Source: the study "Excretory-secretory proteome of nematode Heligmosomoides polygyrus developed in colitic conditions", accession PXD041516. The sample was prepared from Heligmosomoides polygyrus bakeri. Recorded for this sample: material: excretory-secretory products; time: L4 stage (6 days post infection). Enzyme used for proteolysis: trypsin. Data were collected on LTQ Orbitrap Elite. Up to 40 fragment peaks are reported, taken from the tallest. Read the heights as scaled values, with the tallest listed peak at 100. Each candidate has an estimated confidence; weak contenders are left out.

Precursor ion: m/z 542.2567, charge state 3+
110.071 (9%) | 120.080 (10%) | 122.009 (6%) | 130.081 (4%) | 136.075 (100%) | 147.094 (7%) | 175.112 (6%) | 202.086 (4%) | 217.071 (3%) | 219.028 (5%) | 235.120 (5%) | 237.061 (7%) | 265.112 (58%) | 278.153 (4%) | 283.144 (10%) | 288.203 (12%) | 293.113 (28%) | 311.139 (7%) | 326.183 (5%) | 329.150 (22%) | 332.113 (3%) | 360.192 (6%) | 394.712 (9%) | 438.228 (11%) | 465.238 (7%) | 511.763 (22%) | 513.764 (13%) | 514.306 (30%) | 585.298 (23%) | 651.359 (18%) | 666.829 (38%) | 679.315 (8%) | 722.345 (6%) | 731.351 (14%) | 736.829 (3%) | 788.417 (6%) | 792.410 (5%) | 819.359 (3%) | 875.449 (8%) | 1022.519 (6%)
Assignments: y(2) = 288.203, y(5) = 651.359, y(5)^2+ = 326.183, y(6) = 788.417, y(6)^2+ = 394.712, y(7) = 875.449, y(7)^2+ = 438.228, y(8) = 1022.519, y(8)^2+ = 511.763, y(9)^2+ = 585.298, y(10)^2+ = 666.829, y(11)^2+ = 731.351, b(2) = 293.113, y(11)-18^2+ = 722.345, internal-HP = 235.120, internal-YF-28 = 283.144, internal-YF = 311.139, immonium H = 110.071, immonium F = 120.080, immonium Y = 136.075
Call: YEYFFSHHPELR (confident)
PTMs: none
Precursor mass error: +0.8 ppm
Intensity explained: 63%
Bonds covered: 8 of 11
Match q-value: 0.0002
Taxon: Heligmosomoides polygyrus
Precursor neutral mass: 1623.748 Da
Specificity: one end was not made by the enzyme
Order taken from the database: H8-E10, L11-R12